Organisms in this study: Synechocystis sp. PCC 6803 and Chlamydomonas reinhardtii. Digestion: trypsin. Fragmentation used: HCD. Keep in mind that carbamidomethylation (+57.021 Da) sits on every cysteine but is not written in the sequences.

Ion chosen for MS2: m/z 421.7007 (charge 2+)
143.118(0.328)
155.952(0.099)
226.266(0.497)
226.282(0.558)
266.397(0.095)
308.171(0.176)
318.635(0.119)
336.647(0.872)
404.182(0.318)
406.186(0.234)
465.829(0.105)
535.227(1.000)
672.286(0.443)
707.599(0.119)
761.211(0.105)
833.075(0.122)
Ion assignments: 406.186 (y3), 535.227 (y4), 672.286 (y5), 336.647 (y5 2+), 308.171 (b3), 143.118 (a2)
Candidate: GLHEACR
Estimated confidence: very strong
Mods: only the fixed ones
Chemical formula: C33H55N13O11S
Error: +0.4 ppm
Explained intensity: 59%
Bond coverage: 3 of 6
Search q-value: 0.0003
Protein: 40S ribosomal protein S12 (CHLRE_04g214503v5, A8J9T0)
Residues: 43-49
Protein's organism: Chlamydomonas reinhardtii
Observed mass: 841.387 Da